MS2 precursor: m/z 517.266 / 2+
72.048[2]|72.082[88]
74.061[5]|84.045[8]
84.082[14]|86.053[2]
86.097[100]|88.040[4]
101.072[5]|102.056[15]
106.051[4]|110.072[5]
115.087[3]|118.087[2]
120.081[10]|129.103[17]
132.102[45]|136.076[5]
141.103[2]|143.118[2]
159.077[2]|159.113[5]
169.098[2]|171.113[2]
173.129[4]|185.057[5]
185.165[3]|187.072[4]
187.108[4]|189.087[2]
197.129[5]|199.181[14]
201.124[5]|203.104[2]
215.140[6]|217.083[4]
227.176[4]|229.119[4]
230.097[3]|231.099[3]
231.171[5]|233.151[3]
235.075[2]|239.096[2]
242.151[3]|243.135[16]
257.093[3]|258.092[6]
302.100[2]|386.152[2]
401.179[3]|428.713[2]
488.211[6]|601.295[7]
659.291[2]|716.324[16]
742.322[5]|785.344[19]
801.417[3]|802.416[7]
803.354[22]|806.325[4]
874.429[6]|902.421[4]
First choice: REDSLDSVL (99%)
Mods: none
Peak labels: imm(V) 72.082 | imm(E-H2O) 84.045 | imm(L/I) 86.097 | imm(D) 88.040 | imm(E) 102.056 | y1+ 132.102 | internal-SV-CO 159.113 | internal-SV-H2O 169.098 | internal-SL-CO 173.129 | internal-SV 187.108 | internal-SL 201.124 | internal-LD 229.119 | y2+ 231.171 | b3+ 401.179 | b4+ 488.211 | b5+ 601.295 | b6+ 716.324 | b7-H2O+ 785.344 | b7+ 803.354 | a8+ 874.429 | b8+ 902.421

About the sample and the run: Source species: Homo sapiens. The sample: strain: HAP1; material: cultured cells; extract: HLA class I immunopeptides (W6/32 immunoprecipitation). Measurement was carried out with no protease digestion. Data were collected with HCD fragmentation on Q Exactive HF.